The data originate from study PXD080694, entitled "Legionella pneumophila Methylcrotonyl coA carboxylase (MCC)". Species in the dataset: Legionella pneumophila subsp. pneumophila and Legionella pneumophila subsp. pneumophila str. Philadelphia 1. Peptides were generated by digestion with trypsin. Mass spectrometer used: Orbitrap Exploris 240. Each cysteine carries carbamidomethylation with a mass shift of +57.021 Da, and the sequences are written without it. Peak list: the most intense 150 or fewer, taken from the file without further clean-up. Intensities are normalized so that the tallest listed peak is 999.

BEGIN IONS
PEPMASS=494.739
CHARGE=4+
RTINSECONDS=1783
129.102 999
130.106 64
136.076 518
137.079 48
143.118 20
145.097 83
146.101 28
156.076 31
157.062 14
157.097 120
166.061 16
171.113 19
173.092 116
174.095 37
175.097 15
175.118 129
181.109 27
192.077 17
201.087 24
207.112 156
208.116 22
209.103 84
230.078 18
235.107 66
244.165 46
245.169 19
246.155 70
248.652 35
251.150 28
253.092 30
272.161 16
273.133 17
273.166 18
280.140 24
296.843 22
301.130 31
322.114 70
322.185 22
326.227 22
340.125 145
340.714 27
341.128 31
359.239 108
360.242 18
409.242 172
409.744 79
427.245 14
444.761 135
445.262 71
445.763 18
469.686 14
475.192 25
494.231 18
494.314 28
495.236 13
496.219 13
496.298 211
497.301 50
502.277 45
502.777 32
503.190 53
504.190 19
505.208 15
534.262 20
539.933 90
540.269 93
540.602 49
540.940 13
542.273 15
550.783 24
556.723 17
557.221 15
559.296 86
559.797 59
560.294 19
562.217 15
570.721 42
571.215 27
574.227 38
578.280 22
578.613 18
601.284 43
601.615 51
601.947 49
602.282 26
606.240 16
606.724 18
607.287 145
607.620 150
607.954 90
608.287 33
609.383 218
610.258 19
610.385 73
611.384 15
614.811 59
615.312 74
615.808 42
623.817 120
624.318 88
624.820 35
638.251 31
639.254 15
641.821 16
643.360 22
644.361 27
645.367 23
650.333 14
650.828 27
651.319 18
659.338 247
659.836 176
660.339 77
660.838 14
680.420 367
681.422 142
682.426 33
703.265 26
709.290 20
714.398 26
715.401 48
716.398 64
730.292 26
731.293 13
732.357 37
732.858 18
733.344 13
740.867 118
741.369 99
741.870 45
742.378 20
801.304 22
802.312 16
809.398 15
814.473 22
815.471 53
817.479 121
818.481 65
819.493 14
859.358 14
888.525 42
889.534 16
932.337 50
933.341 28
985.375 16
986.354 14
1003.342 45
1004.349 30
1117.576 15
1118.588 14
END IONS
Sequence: GVSDHYAENDAHALHLAR - 0.99
Modifications: none | Molecular formula: C84H126N28O28 | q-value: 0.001 | Protein: Propionyl CoA carboxylase beta subunit (lpg1827, Q5ZUH1) | Location: 243-260 | Termini: one end was not made by the enzyme
Labelled peaks: a2 (129.10), a2 13C (130.11), immonium Y (136.08), immonium Y 13C (137.08), b2 (157.10), AE-CO internal (173.09), AE-CO internal 13C (174.10), y1 (175.12), AH-CO internal (181.11), AE internal (201.09), YA-CO internal (207.11), YA-CO internal 13C (208.12), AH internal (209.10), ND internal (230.08), YA internal (235.11), y2 (246.16), y4 2+ (248.65), LH internal (251.15), DH internal (253.09), HY-CO internal (273.13), y7 3+ (273.17), AHA internal (280.14), y8 3+ (296.84), HY internal (301.13), SDH-H2O internal (322.11), HAL internal (322.19), SDH internal (340.13), y6 2+ (340.71), SDH internal 13C (341.13), y3 (359.24), y3 13C (360.24), y7 2+ (409.24), y7 2+ 13C (409.74), y8 2+ (444.76), y8 2+ 13C (445.26), y8 2+ 13C2 (445.76), y9 2+ (502.28), y9 2+ 13C (502.78), SDHY internal (503.19), SDHY internal 13C (504.19), y14 3+ (539.93), y14 3+ 13C (540.27), y14 3+ 13C2 (540.60), y14 3+ 13C3 (540.94), y10-NH3 2+ (550.78), y10 2+ (559.30), y10 2+ 13C (559.80), y10 2+ 13C2 (560.29), y15 3+ (578.28), y15 3+ 13C (578.61), b17 3+ (601.28), b17 3+ 13C (601.62), b17 3+ 13C2 (601.95), b17 3+ 13C3 (602.28), y16 3+ (607.29), y16 3+ 13C (607.62), y16 3+ 13C2 (607.95), y16 3+ 13C3 (608.29), y5 (609.38), y5 13C (610.39), y5 13C2 (611.38), y11-H2O 2+ (614.81), y11-H2O 2+ 13C (615.31), y11-H2O 2+ 13C2 (615.81), y11 2+ (623.82), y11 2+ 13C (624.32), y11 2+ 13C2 (624.82), y12-H2O 2+ (650.33), y12-NH3 2+ (650.83), y12 2+ (659.34), y12 2+ 13C (659.84), y12 2+ 13C2 (660.34), y12 2+ 13C3 (660.84), y6 (680.42), y6 13C (681.42), y6 13C2 (682.43), y13-NH3 2+ (732.36), y13-NH3 2+ 13C (732.86), y13 2+ (740.87), y13 2+ 13C (741.37), y13 2+ 13C2 (741.87), y14 2+ (809.40), y7 (817.48), y7 13C (818.48), b8 (859.36), y10 (1117.58), y10 13C (1118.59)